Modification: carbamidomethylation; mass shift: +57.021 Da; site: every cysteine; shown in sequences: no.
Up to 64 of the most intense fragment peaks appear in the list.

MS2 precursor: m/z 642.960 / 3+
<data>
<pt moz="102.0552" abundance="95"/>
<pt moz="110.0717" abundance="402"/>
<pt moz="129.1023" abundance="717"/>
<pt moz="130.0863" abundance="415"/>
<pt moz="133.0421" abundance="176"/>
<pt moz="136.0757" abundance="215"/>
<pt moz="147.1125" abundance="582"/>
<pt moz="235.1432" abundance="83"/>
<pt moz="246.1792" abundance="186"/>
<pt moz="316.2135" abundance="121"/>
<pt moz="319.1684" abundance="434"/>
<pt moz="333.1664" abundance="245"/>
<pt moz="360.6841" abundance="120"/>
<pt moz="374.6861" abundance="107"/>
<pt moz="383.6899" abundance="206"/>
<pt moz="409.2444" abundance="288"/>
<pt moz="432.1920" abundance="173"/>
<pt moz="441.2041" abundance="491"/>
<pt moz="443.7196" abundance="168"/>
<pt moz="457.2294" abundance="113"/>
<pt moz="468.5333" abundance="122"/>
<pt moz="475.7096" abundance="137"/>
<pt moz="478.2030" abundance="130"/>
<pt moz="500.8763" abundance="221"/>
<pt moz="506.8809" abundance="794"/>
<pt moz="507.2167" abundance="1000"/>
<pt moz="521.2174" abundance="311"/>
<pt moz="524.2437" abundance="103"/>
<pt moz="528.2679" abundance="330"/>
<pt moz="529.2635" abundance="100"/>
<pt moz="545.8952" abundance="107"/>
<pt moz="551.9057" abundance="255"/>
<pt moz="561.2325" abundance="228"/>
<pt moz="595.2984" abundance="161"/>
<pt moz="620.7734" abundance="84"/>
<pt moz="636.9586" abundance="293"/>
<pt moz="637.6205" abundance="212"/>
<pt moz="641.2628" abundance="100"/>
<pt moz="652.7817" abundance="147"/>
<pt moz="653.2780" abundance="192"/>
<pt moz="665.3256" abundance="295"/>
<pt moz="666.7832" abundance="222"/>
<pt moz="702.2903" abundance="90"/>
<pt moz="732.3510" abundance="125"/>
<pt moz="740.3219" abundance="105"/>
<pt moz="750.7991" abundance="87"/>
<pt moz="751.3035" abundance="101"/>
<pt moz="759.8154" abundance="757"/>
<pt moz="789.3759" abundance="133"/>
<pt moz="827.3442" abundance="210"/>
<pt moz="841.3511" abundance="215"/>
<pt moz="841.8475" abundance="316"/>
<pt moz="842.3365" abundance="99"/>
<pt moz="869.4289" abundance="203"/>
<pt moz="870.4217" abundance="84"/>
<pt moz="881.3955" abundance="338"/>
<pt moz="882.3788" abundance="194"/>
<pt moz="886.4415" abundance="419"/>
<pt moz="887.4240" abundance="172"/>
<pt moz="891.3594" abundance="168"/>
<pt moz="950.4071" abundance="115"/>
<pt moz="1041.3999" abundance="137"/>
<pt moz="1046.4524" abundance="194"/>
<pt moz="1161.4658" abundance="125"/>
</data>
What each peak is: 147.1125 [y1+]; 246.1792 [y2+]; 409.2444 [y3+]; 595.2984 [y5+]; 789.3759 [y7+]; 886.4415 [y8+]; 443.7196 [y8++]; 457.2294 [b3+]; 528.2679 [b4+]; 665.3256 [b5+]; 333.1664 [b5++]; 383.6899 [b6++]; 881.3955 [b7+]; 441.2041 [b7++]; 521.2174 [b8++]; 666.7832 [b11++]; 759.8154 [b13++]; 841.3511 [b14++]; 129.1023 [y1-H2O+]; 130.0863 [y1-NH3+]; 374.6861 [b6-H2O++]; 432.1920 [b7-H2O++]; 561.2325 [b9-NH3++]; 750.7991 [b13-H2O++]; 751.3035 [b13-NH3++]; 882.3788 [b15-NH3++]; 636.9586 [p-H2O+++]; 478.2030 [internal PGHAD]; 641.2628 [internal PGHADY]; 110.0717 [H immonium]; 133.0421 [C(cam) immonium]; 136.0757 [Y immonium]; 841.8475 [b14++ isotope]
Candidate sequences:
#1 RHYAHTDCPGHADYVK [99%]
Elemental formula: C83H119N27O25S; Matched intensity: 60%; Bonds covered: 11 of 15; Protein: Elongation factor Tu, mitochondrial (TUFM, P49411); Observed mass: 1925.858 Da; Termini: one end was not made by the enzyme; Order not fixed by the main ion series: R1-Y3, G10-H11, A12-D13

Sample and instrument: The sample was taken from Homo sapiens. Sarkosyl-insoluble pellets dissolved in hexafluoroisopropanol, dried, reduced/alkylated in urea, digested with Lys-C then trypsin, desalted on C18/Poros R3 stage tips; label-free LC-MS/MS on Q Exactive Plus Orbitrap. Protein cleavage by trypsin. The technique used to fragment the peptides was HCD.